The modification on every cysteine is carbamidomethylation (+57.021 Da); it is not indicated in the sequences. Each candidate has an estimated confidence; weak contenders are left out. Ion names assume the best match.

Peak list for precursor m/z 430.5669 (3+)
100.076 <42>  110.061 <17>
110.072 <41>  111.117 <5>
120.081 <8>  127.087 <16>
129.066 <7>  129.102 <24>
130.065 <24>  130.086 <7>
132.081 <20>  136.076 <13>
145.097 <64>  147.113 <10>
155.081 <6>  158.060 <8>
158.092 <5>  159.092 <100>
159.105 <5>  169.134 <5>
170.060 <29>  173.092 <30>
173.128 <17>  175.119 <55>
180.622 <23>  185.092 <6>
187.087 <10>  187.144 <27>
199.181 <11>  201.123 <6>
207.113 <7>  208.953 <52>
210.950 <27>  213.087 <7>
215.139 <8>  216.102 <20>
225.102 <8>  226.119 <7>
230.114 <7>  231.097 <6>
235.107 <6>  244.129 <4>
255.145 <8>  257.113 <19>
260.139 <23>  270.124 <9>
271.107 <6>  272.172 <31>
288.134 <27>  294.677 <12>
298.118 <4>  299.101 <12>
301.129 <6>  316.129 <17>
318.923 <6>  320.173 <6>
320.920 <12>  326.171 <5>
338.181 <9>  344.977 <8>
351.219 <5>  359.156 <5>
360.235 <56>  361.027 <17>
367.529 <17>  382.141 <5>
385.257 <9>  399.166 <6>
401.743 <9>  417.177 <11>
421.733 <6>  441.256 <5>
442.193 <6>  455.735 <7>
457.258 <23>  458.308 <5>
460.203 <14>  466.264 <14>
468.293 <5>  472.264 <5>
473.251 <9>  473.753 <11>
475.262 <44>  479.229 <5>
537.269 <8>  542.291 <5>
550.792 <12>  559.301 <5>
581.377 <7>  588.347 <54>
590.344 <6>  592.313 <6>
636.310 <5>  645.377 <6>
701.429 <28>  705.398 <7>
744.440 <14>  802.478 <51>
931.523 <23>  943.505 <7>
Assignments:
175.119  y1
360.235  y3
180.622  y3++
475.262  y4
588.347  y5
294.677  y5++
701.429  y6
351.219  y6++
802.478  y7
401.743  y7++
931.523  y8
466.264  y8++
559.301  y9++
173.092  b2
158.092  y1-NH3
550.792  y9-NH3++
155.081  b2-H2O
145.097  a2
399.166  internal TWE-H2O
417.177  internal TWE
159.092  Imm-W
Top hit: ATWETILDGKR
Confidence: 99%
Modifications: none | Elemental formula: C57H92N16O18 | Monoisotopic mass: 1288.6776 Da | Cleavages seen: 8 of 10 | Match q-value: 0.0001 | Source protein: Polycomb protein Suz12 (Suz12, Q80U70) | Location: 334-344 | Species: Mus musculus | Observed mass: 1288.679 Da | Order not shown by the fragments: A1-T2, G9-K10

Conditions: The sample material stems from Mus musculus. Conditions of this sample: strain: E14 mouse embryonic stem cells; material: cell lysate; genotype: stable expression of human PADI4; extract: cyclic peptide pull-down. The protease here was trypsin. The mass spectrometer used was Q Exactive, with HCD as the fragmentation method.